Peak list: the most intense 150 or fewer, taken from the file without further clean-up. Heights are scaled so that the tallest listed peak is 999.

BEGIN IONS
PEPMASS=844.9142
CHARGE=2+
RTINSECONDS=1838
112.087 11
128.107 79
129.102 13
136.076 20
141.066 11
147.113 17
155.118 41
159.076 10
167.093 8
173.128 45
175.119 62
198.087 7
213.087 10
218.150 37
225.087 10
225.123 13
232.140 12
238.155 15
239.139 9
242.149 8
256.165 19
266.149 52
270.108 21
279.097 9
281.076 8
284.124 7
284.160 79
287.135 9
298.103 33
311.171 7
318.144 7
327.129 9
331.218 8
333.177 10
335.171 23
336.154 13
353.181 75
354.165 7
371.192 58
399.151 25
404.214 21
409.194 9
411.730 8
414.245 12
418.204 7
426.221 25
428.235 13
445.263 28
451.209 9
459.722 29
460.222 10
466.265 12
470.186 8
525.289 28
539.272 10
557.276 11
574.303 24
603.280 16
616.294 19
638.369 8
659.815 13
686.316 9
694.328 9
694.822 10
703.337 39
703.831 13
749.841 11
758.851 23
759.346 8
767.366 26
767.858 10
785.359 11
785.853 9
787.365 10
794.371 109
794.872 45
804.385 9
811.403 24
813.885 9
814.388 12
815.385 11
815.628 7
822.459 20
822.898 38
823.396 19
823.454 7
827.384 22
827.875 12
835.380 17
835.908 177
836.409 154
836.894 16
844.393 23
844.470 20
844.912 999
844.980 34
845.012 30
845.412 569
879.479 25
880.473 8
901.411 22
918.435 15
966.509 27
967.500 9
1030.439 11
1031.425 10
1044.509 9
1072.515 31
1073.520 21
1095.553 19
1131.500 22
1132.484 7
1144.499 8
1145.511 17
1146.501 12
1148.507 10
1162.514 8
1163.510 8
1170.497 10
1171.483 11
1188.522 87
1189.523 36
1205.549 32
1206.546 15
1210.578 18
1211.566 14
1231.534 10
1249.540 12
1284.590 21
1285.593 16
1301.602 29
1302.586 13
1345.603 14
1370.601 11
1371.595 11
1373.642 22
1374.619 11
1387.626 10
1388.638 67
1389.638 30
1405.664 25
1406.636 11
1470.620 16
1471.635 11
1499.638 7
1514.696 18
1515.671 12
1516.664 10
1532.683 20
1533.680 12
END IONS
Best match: [Acetyl]-LQSIGTENTEENRR - confident
Monoisotopic mass: 1687.8125 Da | Cleavages seen: 11 of 13 | Source protein: Fructose-bisphosphate aldolase A (ALDOA, P04075) | Position in protein: 44-57
Marked peaks: y1 at 175.119, y2 at 331.218, y3 at 445.263, y4 at 574.303, y5 at 703.337, y6 at 804.385, y7 at 918.435, y7^2+ at 459.722, y10 at 1205.549, y10^2+ at 603.280, y11^2+ at 659.815, y12 at 1405.664, y13^2+ at 767.366, b2 at 284.160, b3 at 371.192, b13 at 1514.696, y3-NH3 at 428.235, y4-NH3 at 557.276, y5-NH3 at 686.316, y6-NH3 at 787.365, y7-NH3 at 901.411, y7-NH3^2+ at 451.209, y8-NH3 at 1030.439, y9-NH3 at 1131.500, y10-NH3 at 1188.522, y11-NH3 at 1301.602, y12-NH3 at 1388.638, y12-H2O^2+ at 694.328, y12-NH3^2+ at 694.822, y13-NH3^2+ at 758.851, b2-H2O at 266.149, b3-H2O at 353.181, b3-NH3 at 354.165, b4-H2O at 466.265, a1 at 128.107, a2 at 256.165, prec-H2O^2+ at 835.908, prec^2+ at 844.912, internal GT-H2O at 141.066, internal GT at 159.076, R-NH3 immonium at 112.087, y7^2+ isotope at 460.222, y13-NH3^2+ isotope at 759.346, prec-H2O^2+ isotope at 836.409, prec^2+ isotope at 845.412, y10-NH3 isotope at 1189.523, y10 isotope at 1206.546, y12-NH3 isotope at 1389.638

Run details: Species: Homo sapiens. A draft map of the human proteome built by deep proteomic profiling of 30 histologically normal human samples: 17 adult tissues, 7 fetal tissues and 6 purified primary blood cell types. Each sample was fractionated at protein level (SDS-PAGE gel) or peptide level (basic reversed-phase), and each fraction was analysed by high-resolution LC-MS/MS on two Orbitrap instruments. Sample details: clinical group: histologically normal; time: adult; material: B cells; extract: SDS-PAGE gel protein fractionation; method: gel fractionation, LTQ Orbitrap Elite; fraction: 16. The proteins underwent trypsin digestion. The fragments were produced by HCD.